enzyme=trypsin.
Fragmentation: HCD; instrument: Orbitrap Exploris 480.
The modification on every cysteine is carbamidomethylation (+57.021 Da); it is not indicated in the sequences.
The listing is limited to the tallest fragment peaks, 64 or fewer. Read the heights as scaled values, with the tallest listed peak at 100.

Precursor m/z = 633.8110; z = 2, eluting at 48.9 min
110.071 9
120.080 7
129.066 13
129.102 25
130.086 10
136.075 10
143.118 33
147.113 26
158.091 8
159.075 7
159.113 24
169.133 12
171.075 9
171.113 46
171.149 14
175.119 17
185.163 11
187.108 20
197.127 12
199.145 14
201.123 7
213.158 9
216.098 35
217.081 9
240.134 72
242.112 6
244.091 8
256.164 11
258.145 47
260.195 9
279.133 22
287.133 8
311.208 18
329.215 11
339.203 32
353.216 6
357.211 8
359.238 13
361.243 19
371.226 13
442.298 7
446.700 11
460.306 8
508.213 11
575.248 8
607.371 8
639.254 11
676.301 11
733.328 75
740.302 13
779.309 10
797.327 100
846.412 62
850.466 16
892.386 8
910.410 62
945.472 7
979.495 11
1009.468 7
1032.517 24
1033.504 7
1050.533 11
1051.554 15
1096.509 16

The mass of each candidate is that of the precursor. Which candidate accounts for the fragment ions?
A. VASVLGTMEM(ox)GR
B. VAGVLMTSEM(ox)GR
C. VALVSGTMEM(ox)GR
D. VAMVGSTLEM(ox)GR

Candidate A: VASVLGTMEM(ox)GR. Matched ions (b and y): 11 for A, 4 for B, 7 for C and 4 for D.

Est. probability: 85%
Runners-up: VASVLGTM(ox)EMGR (prob. 10%)
Assigned peaks (first sequence): 143.118 is a2+, 158.091 is y1-NH3+, 159.075 is internal AS, 159.113 is internal SV-CO, 171.113 is b2+, 175.119 is y1+, 185.163 is internal VL-CO, 187.108 is internal SV, 213.158 is internal VL, 240.134 is b3-H2O+, 258.145 is b3+, 329.215 is a4+, 339.203 is b4-H2O+, 357.211 is b4+, 371.226 is internal ASVL, 446.700 is y8-H2O++, 508.213 is y4+, 639.254 is y5+, 733.328 is y7-CH4SO+, 740.302 is y6+, 779.309 is y7-H2O+, 797.327 is y7+, 846.412 is y8-CH4SO+, 892.386 is y8-H2O+, 910.410 is y8+, 1009.468 is y9+, 1032.517 is y10-CH4SO+, 1096.509 is y10+